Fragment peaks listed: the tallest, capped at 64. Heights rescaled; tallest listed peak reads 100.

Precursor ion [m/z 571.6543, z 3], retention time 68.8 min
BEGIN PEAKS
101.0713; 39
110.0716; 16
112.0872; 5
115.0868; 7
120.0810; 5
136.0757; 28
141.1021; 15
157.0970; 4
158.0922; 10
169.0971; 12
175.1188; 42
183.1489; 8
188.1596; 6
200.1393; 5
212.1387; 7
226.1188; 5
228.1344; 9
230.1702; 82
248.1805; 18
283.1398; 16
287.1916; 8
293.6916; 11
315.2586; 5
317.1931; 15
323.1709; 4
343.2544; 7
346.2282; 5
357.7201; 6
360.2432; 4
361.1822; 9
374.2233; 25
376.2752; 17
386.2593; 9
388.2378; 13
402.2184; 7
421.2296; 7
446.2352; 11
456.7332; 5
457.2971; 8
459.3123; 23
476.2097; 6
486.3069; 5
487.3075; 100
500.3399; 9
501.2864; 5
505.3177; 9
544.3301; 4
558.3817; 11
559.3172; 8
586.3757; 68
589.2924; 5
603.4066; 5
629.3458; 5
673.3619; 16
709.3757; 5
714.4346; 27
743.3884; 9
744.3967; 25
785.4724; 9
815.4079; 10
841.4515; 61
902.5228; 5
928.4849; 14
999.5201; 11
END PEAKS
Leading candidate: [+229.1629]-GSLVQASPANLEAAR
Reliability: 0.99
Modified residues: a TMT 6/10/11-plex tag on the N-terminus; Share of listed intensity explained: 70%; Backbone bonds with an ion: 13 of 14; Organism: Bos taurus; Order not fixed by the main ion series: none
Peak labels: 175.1188 = y1+, 317.1931 = y3+, 446.2352 = y4+, 559.3172 = y5+, 673.3619 = y6+, 744.3967 = y7+, 841.4515 = y8+, 421.2296 = y8++, 928.4849 = y9+, 999.5201 = y10+, 287.1916 = b1+, 374.2233 = b2+, 487.3075 = b3+, 586.3757 = b4+, 714.4346 = b5+, 785.4724 = b6+, 158.0922 = y1-NH3+, 346.2282 = a2+, 459.3123 = a3+, 558.3817 = a4+, 141.1021 = int(PA-CO), 169.0971 = int(PA), 200.1393 = int(VQ-CO), 228.1344 = int(VQ), 283.1398 = int(PAN), 101.0713 = imm(Q), 112.0872 = imm(R-NH3), 230.1702 = cleaved tag

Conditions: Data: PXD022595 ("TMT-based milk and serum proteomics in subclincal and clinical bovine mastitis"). Taxon: Bos taurus. The proteins were cleaved with trypsin. The instrument was Q Exactive.